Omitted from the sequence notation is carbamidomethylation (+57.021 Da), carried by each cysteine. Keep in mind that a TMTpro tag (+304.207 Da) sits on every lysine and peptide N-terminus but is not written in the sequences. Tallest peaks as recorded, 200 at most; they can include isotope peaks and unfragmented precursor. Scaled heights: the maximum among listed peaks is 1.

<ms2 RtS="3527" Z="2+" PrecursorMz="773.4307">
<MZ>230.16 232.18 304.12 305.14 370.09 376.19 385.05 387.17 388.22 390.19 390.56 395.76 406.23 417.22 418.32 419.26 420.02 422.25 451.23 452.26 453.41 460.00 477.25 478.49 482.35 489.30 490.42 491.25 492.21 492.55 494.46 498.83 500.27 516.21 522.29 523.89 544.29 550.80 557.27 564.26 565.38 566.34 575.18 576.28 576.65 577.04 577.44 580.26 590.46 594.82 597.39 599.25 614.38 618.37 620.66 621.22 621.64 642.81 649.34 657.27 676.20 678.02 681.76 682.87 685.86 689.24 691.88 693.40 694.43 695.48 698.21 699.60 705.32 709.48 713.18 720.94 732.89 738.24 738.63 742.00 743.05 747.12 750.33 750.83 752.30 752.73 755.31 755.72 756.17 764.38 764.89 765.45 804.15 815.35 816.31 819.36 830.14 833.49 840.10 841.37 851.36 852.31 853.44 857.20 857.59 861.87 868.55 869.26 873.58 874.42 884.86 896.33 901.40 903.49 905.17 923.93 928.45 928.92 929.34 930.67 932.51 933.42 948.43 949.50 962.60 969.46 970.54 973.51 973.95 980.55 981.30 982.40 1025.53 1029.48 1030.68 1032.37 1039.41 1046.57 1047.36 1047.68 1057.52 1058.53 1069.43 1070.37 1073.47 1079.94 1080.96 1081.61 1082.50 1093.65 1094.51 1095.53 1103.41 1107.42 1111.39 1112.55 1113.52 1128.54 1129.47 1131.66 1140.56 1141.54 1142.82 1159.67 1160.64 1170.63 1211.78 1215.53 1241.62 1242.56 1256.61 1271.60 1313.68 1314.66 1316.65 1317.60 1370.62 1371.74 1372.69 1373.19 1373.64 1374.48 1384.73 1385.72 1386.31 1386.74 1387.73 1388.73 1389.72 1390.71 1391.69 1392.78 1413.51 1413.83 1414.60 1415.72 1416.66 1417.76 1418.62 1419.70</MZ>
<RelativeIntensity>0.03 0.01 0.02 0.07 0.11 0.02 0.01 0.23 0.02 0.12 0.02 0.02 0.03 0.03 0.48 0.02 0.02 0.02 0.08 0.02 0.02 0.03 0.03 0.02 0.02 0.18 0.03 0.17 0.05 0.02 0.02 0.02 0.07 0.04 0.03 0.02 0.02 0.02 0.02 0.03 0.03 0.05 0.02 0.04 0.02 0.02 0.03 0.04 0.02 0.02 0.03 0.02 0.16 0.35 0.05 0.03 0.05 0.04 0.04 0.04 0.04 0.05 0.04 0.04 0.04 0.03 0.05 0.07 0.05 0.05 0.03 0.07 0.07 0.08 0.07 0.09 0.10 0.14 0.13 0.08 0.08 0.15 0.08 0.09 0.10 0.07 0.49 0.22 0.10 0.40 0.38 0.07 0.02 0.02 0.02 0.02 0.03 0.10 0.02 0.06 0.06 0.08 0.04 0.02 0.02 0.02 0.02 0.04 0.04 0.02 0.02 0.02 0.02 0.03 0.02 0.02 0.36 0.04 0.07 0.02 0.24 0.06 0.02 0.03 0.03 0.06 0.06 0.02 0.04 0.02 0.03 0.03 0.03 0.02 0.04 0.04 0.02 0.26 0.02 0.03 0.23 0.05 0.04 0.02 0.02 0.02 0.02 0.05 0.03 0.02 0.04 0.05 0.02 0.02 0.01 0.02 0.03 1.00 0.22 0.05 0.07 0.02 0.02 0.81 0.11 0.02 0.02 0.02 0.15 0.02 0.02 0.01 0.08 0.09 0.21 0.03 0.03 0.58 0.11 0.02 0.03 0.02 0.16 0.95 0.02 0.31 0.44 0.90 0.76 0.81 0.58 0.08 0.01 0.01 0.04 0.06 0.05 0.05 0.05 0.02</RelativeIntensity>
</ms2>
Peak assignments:
387.17 → y3 +PDR
500.27 → y4 +I
614.38 → y5 +N
841.37 → y7 +QV
928.45 → y8 +S
1057.52 → y9 +E
1128.54 → y10 +A
418.32 → b1 +I
489.30 → b2 +A
618.37 → b3 +E
705.32 → b4 +S
833.49 → b5 +Q
932.51 → b6 +V
1046.57 → b7 +N
1159.67 → b8 +I
1371.74 → b10 +PD
370.09 → y3-NH3
390.19 → a1
590.46 → a3
764.38 → precursor-H2O^2+
388.22 → y3 isotope
419.26 → b1 isotope
490.42 → b2 isotope
933.42 → b6 isotope
1058.53 → y9 isotope
1129.47 → y10 isotope
1160.64 → b8 isotope
1372.69 → b10 isotope
Best match: IAESQVNIPDR, probability 99%
Molecular formula: C60[13C]7H113N17[15N]2O22
Mass error: -0.9 ppm
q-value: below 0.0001
Source protein: Multifunctional 2-oxoglutarate metabolism enzyme (KY5_5413c, A0A291QFE9)
Location: 880-890
Observed mass: 1544.847 Da
Residues the ladder does not order: P9-D10

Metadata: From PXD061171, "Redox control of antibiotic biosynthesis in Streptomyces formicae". Source organism: Streptomyces formicae. Conditions of this sample: material: whole-cell biomass; medium: SFM agar; time: 5 days growth. Proteins were cut into peptides with trypsin. Spectra were acquired by CID fragmentation; the instrument was Orbitrap Eclipse. Low-resolution MS/MS; allow 0.5 m/z on fragment masses.